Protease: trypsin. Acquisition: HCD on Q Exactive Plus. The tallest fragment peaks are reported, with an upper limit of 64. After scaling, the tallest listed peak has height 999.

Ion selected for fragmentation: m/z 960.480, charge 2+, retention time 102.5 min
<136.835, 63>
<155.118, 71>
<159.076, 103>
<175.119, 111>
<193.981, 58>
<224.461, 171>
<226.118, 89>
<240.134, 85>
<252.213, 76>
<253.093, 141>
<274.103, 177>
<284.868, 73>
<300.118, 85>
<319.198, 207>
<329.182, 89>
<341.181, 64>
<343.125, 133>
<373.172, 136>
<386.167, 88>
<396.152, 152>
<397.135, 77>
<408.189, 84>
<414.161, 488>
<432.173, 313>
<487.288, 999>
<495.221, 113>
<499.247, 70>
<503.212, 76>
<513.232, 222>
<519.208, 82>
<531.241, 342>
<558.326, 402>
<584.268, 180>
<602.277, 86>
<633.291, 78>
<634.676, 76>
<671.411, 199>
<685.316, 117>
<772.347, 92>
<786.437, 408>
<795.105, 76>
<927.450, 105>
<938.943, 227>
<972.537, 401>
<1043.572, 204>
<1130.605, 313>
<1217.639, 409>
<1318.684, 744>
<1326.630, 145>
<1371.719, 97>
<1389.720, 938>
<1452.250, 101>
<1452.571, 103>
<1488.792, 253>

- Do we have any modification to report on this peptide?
  No, there is none to report.

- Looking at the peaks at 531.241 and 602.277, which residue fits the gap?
  The residue mass of alanine (A) is 71.037, which matches the gap of 71.036.

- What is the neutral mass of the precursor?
  1918.945 Da, where the mass equals 2 times (m/z − 1.00728).

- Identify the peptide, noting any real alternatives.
  SADSAVATSSASVDIAPAATK, probability 99%

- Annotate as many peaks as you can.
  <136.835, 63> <unassigned>
<155.118, 71> <unassigned>
<159.076, 103> <b(2)>
<175.119, 111> <unassigned>
<193.981, 58> <unassigned>
<224.461, 171> <unassigned>
<226.118, 89> <unassigned>
<240.134, 85> <APA internal>
<252.213, 76> <unassigned>
<253.093, 141> <unassigned>
<274.103, 177> <b(3)>
<284.868, 73> <unassigned>
<300.118, 85> <unassigned>
<319.198, 207> <y(3)>
<329.182, 89> <SAVA internal>
<341.181, 64> <PAAT internal>
<343.125, 133> <b(4)-H2O>
<373.172, 136> <DSAV internal>
<386.167, 88> <unassigned>
<396.152, 152> <unassigned>
<397.135, 77> <unassigned>
<408.189, 84> <unassigned>
<414.161, 488> <b(5)-H2O>
<432.173, 313> <b(5)>
<487.288, 999> <y(5)>
<495.221, 113> <unassigned>
<499.247, 70> <unassigned>
<503.212, 76> <unassigned>
<513.232, 222> <b(6)-H2O>
<519.208, 82> <unassigned>
<531.241, 342> <b(6)>
<558.326, 402> <y(6)>
<584.268, 180> <b(7)-H2O>
<602.277, 86> <b(7)>
<633.291, 78> <unassigned>
<634.676, 76> <unassigned>
<671.411, 199> <y(7)>
<685.316, 117> <b(8)-H2O>
<772.347, 92> <b(9)-H2O>
<786.437, 408> <y(8)>
<795.105, 76> <unassigned>
<927.450, 105> <unassigned>
<938.943, 227> <unassigned>
<972.537, 401> <y(10)>
<1043.572, 204> <y(11)>
<1130.605, 313> <y(12)>
<1217.639, 409> <y(13)>
<1318.684, 744> <y(14)>
<1326.630, 145> <unassigned>
<1371.719, 97> <y(15)-H2O>
<1389.720, 938> <y(15)>
<1452.250, 101> <unassigned>
<1452.571, 103> <unassigned>
<1488.792, 253> <y(16)>

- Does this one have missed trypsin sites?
  None.